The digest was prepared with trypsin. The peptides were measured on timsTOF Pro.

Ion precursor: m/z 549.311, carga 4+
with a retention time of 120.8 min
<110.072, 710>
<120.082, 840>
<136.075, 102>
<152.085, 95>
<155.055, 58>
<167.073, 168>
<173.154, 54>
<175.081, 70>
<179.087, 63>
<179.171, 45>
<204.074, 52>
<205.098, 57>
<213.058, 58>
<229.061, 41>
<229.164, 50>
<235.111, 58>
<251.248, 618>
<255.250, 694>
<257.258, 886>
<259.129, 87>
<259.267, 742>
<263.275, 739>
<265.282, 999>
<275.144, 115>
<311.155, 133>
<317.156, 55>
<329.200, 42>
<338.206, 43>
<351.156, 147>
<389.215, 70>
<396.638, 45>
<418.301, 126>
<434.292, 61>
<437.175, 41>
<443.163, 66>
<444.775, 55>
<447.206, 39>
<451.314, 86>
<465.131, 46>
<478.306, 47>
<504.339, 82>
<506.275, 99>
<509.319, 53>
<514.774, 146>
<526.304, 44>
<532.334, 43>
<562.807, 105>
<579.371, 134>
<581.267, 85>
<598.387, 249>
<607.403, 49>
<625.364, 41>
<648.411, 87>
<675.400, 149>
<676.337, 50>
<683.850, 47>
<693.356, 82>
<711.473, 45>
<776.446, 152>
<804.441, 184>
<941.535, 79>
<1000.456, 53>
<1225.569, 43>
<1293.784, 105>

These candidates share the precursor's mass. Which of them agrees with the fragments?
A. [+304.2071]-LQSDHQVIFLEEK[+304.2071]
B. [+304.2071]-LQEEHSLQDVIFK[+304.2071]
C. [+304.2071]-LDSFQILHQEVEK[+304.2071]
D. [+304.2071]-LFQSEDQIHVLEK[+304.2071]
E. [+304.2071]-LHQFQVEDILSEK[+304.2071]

Option B, [+304.2071]-LQEEHSLQDVIFK[+304.2071].

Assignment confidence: 99%
Identified fragments:
110.072,imm(H)
120.082,imm(F)
418.301,b1
434.292,y1-NH3
451.314,y1
514.774,b6 2+
562.807,b7-NH3 2+
598.387,y2
675.400,b3
683.850,b9-H2O 2+
711.473,y3
776.446,a4
804.441,b4